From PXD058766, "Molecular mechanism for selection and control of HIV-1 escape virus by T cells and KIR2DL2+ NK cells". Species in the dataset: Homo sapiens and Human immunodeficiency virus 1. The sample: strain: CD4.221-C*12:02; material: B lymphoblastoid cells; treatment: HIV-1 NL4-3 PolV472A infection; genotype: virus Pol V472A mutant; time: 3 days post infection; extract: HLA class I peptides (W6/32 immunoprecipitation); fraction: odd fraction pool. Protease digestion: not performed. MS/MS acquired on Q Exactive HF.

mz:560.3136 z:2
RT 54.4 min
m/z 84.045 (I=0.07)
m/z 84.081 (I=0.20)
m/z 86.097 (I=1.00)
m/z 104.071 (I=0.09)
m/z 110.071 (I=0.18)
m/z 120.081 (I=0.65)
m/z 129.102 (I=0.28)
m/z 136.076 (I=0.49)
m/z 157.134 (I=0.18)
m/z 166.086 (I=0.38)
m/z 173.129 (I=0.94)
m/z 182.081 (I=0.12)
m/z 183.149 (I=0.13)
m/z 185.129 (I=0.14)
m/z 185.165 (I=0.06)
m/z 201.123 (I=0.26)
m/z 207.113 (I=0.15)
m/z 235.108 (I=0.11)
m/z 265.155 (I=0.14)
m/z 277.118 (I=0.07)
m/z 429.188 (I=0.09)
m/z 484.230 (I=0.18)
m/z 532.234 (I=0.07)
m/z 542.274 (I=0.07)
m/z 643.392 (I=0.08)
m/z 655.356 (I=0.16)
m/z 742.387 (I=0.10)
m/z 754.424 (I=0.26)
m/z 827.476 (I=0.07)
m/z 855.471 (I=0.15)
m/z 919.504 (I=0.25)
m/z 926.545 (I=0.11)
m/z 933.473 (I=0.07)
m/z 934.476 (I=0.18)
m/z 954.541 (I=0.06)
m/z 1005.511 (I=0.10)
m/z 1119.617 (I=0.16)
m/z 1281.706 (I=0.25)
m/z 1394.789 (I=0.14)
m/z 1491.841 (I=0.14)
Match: SIFEHKIVF
Assignment confidence: 99%
Modifications: none
Chemical formula: C55H82N12O13
Monoisotopic mass: 1118.6124 Da
Precursor error: +0.2 ppm
Explained intensity: 62%
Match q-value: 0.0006
Organism: Homo sapiens
Ions assigned:
84.05  Imm-E-H2O
84.08  Imm-K-NH3
86.10  Imm-L/I
110.07  Imm-H
120.08  Imm-F
166.09  y1
173.13  a2
201.12  b2
265.16  y2
277.12  FE internal
542.27  FEHK internal
643.39  y5
742.39  b6
754.42  y6-H2O
827.48  a7
855.47  b7
919.50  y7
926.55  a8
954.54  b8
1119.62  precursor